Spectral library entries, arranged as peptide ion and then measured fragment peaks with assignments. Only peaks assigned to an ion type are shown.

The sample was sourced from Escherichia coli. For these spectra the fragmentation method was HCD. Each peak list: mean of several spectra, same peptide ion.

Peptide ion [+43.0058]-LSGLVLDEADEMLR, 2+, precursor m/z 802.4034
[129.1033,24] = a1
[157.0984,21] = b1
[175.1204,21] = y1
[185.1664,8] = int LV-CO
[213.1610,6] = int LV
[226.1204,12] = b2-H2O
[240.1360,7] = int SGL-H2O
[244.1311,11] = b2
[258.1467,20] = int SGL
[283.1422,72] = b3-H2O
[288.2051,7] = y2
[301.1529,86] = b3
[357.2161,11] = int SGLV
[386.2430,10] = a4
[414.2380,70] = b4
[419.2467,11] = y3
[513.3075,19] = b5
[548.2900,22] = y4
[663.3167,14] = y5
[734.3544,20] = y6
[863.3984,33] = y7
[978.4257,65] = y8
[1091.5107,100] = y9
[1190.5804,59] = y10
[1447.7212,10] = y13
Probability correct: 99%

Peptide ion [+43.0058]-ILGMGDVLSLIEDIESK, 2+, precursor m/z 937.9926
[129.1026,32] = a1
[157.0976,35] = b1
[234.1454,22] = y2
[270.1819,43] = b2
[327.2041,100] = b3
[345.1793,18] = y3-H2O
[361.1177,18] = int GMGD
[363.1891,18] = y3
[476.2709,17] = y4
[591.3003,22] = y5
[630.2891,14] = b6
[720.3414,34] = y6
[729.3611,16] = b7
[833.4258,34] = y7
[946.5089,23] = y8
[1033.5438,63] = y9
[1146.6272,55] = y10
[1245.6945,17] = y11
[1417.7460,37] = y13
Probability correct: 99%

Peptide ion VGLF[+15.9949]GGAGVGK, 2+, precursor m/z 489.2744
[120.0793,19] = immonium F
[129.1008,34] = a2
[147.1108,16] = y1
[157.0956,17] = b2
[204.1320,30] = y2
[270.1781,21] = b3
[360.2208,15] = y4
[545.2983,100] = y7
[708.3599,80] = y8
[821.4506,8] = y9
[878.4590,40] = y10
Probability correct: 99%